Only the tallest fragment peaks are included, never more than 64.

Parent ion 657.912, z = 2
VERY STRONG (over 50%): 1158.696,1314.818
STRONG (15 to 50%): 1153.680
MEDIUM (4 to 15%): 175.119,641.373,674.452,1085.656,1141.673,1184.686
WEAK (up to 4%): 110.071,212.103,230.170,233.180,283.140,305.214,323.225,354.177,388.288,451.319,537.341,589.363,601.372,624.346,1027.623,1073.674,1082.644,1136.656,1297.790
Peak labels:
m/z 175.119: y1
m/z 305.214: whole tag
m/z 537.341: y7²⁺
m/z 601.372: y8²⁺
m/z 624.346: y6-NH3
m/z 641.373: y6
m/z 674.452: b3
m/z 1027.623: b7
m/z 1073.674: y7
m/z 1314.818: precursor
Putative peptide: LQK(tmtpro)PNAAIR [probable, 90%]
Explained intensity: 37%
Backbone bonds with an ion: 5 of 8
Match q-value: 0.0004
Residues whose order the peaks leave open: P4-A7

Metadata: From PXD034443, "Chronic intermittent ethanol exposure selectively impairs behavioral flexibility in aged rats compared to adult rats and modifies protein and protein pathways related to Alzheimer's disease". The sample was sourced from Rattus norvegicus. Sample details: material: hippocampus; time: young adult (8 weeks old at start); tmt mix: ethanol gavage and water gavage rats; fraction: 4. Proteins were proteolysed with trypsin. Source instrument: Q Exactive HF.